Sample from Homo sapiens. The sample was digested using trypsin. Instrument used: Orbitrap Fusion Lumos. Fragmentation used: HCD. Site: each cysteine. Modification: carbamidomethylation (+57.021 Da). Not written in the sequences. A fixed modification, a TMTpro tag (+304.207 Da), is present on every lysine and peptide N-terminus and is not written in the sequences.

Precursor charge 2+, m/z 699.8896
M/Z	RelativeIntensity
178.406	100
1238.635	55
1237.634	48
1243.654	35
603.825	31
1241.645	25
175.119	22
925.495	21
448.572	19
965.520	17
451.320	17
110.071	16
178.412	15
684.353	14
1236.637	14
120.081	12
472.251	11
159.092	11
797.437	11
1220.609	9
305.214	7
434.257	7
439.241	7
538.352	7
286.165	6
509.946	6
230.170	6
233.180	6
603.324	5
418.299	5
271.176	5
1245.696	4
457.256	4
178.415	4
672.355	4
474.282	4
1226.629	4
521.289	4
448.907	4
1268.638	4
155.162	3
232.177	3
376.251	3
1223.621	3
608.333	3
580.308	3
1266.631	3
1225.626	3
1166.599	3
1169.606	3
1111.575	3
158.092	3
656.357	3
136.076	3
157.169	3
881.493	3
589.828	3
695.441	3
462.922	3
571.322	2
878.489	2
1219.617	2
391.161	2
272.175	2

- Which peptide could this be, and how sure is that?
  ESYLQWLR
P(correct): 99%
Lower-ranked matches: none close

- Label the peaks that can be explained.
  [(175.12, "y1"), (925.50, "b5"), (965.52, "y7"), (684.35, "b3"), (159.09, "imm W"), (797.44, "b4"), (305.21, "tag ion"), (434.26, "b1"), (271.18, "y2-NH3"), (457.26, "y3-NH3"), (474.28, "y3"), (521.29, "b2"), (1111.58, "b6"), (158.09, "y1-NH3"), (656.36, "a3"), (136.08, "imm Y"), (878.49, "y6")]